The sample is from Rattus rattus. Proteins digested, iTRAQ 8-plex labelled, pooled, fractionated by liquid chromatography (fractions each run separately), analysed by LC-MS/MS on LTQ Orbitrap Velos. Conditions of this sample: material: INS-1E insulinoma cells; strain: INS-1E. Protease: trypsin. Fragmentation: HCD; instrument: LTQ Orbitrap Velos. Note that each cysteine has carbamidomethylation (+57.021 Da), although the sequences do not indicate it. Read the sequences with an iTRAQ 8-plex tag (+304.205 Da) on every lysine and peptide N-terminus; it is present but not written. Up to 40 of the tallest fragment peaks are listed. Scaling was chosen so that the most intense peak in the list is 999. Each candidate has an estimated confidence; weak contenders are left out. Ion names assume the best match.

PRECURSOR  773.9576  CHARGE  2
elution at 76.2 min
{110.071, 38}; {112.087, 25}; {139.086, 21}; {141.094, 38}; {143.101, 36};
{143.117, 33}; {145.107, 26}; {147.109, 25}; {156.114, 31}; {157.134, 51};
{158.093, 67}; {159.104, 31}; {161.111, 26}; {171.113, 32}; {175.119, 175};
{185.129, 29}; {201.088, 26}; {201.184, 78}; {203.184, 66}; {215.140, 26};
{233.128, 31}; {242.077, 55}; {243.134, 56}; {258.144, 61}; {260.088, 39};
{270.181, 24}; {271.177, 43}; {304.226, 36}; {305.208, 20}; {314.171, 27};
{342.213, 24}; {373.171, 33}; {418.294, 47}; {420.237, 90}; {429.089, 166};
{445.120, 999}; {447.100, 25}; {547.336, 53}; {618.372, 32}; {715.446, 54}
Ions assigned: 175.119 (y_1); 158.093 (y_1-NH3); 715.446 (y_7); 547.336 (b_2); 418.294 (b_1); 271.177 (y_2-NH3); 618.372 (b_3); 112.087 (immonium R-NH3); 342.213 (y_3-NH3); 305.208 (tag ion)
Leading candidate: LEAVDSGLVALR
Assignment confidence: 0.90
Molecular formula: C61[13C]7H119N18[15N]O21; Theoretical neutral mass: 1545.9033 Da; Bonds covered: 5 of 11; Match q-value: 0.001; Protein match: Structural maintenance of chromosomes protein 5 (Smc5, A0ABK0LTW9); Residues whose order the peaks leave open: V4-D5, S6-L11